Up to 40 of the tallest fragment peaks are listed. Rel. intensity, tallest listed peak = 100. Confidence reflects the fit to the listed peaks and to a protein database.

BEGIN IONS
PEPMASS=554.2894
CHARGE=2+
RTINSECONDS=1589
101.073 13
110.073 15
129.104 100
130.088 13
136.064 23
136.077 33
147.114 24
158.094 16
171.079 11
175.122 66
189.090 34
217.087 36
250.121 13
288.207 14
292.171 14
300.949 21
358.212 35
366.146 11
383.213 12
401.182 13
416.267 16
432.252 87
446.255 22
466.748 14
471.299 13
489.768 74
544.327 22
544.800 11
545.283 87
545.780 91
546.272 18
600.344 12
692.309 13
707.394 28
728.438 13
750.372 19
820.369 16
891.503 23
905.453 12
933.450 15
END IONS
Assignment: EDRYQQLR - confident, 99%
PTMs: none
Monoisotopic mass: 1106.5469 Da
Precursor error: +15.7 ppm
Matched intensity: 57%
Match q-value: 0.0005
Protein match: Acetyl-coenzyme A carboxylase carboxyl transferase subunit alpha (accA, A0A1D2LE85)
Location: 303-310
Protein's organism: Brochothrix thermosphacta
Neutral mass: 1106.564 Da
Ions assigned: 545.780 -> prec-NH3^2; 545.283 -> prec-H2O^2; 432.252 -> y6^2; 489.768 -> y7^2; 175.122 -> y1; 217.087 -> a2; 136.077 -> imm Y; 707.394 -> y5; 544.327 -> y4; 158.094 -> y1-NH3; 820.369 -> b6; 416.267 -> y3; 933.450 -> b7; 288.207 -> y2; 101.073 -> imm Q; 692.309 -> b5; 401.182 -> b3
Likely co-fragmented peptide: SEYKELPNK [z=2] - 147.114 -> y1; 358.212 -> y3; 471.299 -> y4; 600.344 -> y5; 728.438 -> y6; 750.372 -> b6; 891.503 -> y7

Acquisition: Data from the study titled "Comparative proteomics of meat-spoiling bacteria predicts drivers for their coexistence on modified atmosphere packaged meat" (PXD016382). Sample conditions: material: bacterial cells; medium: meat simulation medium; time: exponential growth phase. Proteins were subjected to digestion with trypsin. MS2 spectra: HCD, acquired on Q Exactive HF-X.